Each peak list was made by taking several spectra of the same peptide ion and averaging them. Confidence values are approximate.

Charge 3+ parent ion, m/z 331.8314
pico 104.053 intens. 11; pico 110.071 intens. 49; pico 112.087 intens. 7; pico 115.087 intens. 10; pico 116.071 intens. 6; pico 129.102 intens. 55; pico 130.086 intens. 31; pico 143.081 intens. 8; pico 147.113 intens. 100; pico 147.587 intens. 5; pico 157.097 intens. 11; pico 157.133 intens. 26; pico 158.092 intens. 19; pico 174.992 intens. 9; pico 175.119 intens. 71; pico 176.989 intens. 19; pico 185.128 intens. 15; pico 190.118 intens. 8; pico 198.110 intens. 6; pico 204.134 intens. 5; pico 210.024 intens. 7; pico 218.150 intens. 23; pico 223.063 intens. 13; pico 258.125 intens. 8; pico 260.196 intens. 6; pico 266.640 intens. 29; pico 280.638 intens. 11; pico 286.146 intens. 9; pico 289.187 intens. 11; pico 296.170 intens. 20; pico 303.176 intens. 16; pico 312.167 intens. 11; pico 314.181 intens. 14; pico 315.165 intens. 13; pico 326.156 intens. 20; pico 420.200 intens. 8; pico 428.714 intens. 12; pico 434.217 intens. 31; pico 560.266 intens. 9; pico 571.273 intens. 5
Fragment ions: {"y1 +R": 175.12, "y2 +Q": 303.18, "y3 +M": 434.22, "y4 +H": 571.27, "y4^2+": 286.15, "y6^2+ +RE": 428.71, "b2^2+ +HR": 147.59, "b4 +EH": 560.27, "b4^2+": 280.64, "y1-NH3": 158.09, "y6-NH3^2+": 420.20, "p-NH3^3+": 326.16, "Imm-M": 104.05, "Imm-H": 110.07, "Imm-R-NH3": 112.09}
Top candidate: HREHMQR
Probability: 99%
Modified residues: none | Elemental formula: C39H64N18O11S | Explained intensity: 38% | Protein's organism: Escherichia coli

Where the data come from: Source organism: Escherichia coli. Spectra were acquired by HCD fragmentation.